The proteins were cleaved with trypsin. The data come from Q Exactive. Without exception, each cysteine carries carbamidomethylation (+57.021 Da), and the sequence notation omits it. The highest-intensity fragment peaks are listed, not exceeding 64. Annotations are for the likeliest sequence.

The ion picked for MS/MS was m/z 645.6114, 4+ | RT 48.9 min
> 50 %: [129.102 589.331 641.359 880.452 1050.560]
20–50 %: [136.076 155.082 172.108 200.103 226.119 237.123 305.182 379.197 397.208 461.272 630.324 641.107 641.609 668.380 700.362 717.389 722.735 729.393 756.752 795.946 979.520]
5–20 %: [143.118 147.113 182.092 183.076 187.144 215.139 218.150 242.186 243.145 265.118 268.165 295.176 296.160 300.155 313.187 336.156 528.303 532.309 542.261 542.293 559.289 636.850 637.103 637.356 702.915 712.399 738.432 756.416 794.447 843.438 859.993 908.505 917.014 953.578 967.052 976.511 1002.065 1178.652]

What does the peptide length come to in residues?
It has 25 residues.

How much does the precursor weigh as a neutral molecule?
That works out to 2578.416 Da: (m/z − 1.00728) × 4.

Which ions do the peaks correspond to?
147.113 is y1; 218.150 is y2; 305.182 is y3; 461.272 is y5; 532.309 is y6; 589.331 is y7; 717.389 is y8; 880.452 is y9; 979.520 is y10; 1050.560 is y11; 1178.652 is y12; 702.915 is y14^2; 738.432 is y15^2; 795.946 is y16^2; 859.993 is y17^2; 917.014 is y18^2; 1002.065 is y20^2; 668.380 is y20^3; 722.735 is y21^3; 756.416 is y22^3; 200.103 is b2; 313.187 is b3; 129.102 is y1-H2O; 700.362 is y8-NH3; 908.505 is y18-NH3^2; 182.092 is b2-H2O; 183.076 is b2-NH3; 295.176 is b3-H2O; 296.160 is b3-NH3; 397.208 is b4-NH3; 559.289 is b5-H2O; 630.324 is b6-H2O; 729.393 is b7-H2O; 843.438 is b8-H2O; 172.108 is a2; 641.107 is precursor-H2O^4; 641.359 is precursor-NH3^4; 187.144 is internal LT-CO; 215.139 is internal LT; 237.123 is internal TY-CO; 242.186 is internal IK; 243.145 is internal NK; 265.118 is internal TY; 300.155 is internal DAI; 336.156 is internal TYA; 136.076 is imm. Y; 641.609 is precursor-NH3^4 isotope; 756.752 is y22^3 isotope

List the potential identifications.
1. QALTYAVNKDAIIKAVYQGAGVSAK, 0.99

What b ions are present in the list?
b2 and b3.

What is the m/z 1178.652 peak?
m/z 1178.652 corresponds to y12, i.e. the last 12 residues (KAVYQGAGVSAK), charge 1+.

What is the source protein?
Dipeptide-binding protein (dppA, P23847), residues 311 to 335.